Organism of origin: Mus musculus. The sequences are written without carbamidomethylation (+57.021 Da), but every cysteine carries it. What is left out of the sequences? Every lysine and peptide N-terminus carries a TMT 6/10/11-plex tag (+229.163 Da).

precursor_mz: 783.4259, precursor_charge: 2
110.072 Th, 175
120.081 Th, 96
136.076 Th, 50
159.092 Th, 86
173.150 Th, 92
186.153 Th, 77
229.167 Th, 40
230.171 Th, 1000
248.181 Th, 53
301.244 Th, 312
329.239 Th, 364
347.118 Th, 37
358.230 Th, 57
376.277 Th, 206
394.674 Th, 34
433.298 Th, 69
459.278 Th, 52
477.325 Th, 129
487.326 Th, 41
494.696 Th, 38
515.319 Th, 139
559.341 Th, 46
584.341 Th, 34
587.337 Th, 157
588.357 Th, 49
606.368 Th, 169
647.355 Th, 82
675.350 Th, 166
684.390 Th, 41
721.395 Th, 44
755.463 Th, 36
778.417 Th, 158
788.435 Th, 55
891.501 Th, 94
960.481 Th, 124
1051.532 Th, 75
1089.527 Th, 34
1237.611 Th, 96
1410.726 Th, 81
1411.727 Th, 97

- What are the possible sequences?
  VWCLGN[Deamidated]ETK, 0.99

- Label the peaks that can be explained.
  immonium W 159.092 | whole tag 230.171 | a1 301.244 | b1 329.239 | int. WC 347.118 | y1 376.277 | y2 477.325 | a2 487.326 | b2 515.319 | y3-18 588.357 | y3 606.368 | a3 647.355 | b3 675.350 | y4 721.395 | y5 778.417 | b4 788.435 | y6 891.501 | b6 960.481 | y7 1051.532 | b7 1089.527 | y8 1237.611

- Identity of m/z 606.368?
  The peak at m/z 606.368 belongs to y3, i.e. the last 3 residues (ETK), charge 1+.

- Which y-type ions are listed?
  y1, y2, y3, y4, y5, y6, y7 and y8.

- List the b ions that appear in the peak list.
  b1, b2, b3, b4, b6 and b7.

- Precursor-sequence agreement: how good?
  Referenced to the computed m/z of 783.4235, the error is +3.0 ppm.